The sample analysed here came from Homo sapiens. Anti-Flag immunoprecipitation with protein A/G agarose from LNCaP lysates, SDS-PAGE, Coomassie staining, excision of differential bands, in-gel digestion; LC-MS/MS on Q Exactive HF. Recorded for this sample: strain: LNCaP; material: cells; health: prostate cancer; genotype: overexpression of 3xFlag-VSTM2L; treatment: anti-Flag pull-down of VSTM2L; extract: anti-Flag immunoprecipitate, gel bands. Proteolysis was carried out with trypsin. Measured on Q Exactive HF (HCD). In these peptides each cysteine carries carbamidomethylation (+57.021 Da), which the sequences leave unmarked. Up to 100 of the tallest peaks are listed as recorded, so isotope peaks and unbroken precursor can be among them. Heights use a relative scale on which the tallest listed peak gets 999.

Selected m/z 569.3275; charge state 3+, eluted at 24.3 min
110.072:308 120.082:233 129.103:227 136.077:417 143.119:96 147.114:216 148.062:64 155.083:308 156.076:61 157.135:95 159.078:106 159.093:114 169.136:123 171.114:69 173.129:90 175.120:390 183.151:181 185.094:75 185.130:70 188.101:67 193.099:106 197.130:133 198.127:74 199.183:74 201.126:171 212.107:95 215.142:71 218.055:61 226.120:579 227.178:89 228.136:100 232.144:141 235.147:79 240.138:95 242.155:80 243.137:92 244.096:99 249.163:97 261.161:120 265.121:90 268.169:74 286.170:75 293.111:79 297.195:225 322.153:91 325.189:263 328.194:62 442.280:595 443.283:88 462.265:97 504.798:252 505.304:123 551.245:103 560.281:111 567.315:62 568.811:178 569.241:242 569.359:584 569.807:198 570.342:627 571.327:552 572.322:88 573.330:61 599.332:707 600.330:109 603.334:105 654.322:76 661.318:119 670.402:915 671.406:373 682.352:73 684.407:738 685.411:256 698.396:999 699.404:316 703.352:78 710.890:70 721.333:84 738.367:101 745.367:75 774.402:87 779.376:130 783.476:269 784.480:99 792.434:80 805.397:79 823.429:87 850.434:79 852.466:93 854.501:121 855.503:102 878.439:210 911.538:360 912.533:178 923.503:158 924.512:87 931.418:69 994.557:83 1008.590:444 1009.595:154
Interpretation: SR[Methyl]GVGGAVPGAVLEPVAR - fair
Precursor neutral mass: 1704.961 Da
Peak identities: 175.120 [y1 +R]; 442.280 [y4 +PVA]; 571.327 [y5 +E]; 286.170 [y5^2]; 684.407 [y6 +L]; 783.476 [y7 +V]; 854.501 [y8 +A]; 911.538 [y9 +G]; 1008.590 [y10 +P]; 504.798 [y10^2]; 599.332 [b7]; 698.396 [b8 +V]; 852.466 [b10 +PG]; 923.503 [b11 +A]; 462.265 [b11^2]; 328.194 [y3-17]; 670.402 [a8]; 226.120 [internal-PGA]; 228.136 [internal-GAV]; 268.169 [internal-AVP]; 325.189 [internal-GAVP]; 567.315 [internal-PGAVLE]; 443.283 [y4 isotope]; 505.304 [y10^2 isotope]; 600.330 [b7 isotope]; 671.406 [a8 isotope]; 685.411 [y6 isotope]; 699.404 [b8 isotope]; 784.480 [y7 isotope]; 855.503 [y8 isotope]; 924.512 [b11 isotope]; 1009.595 [y10 isotope]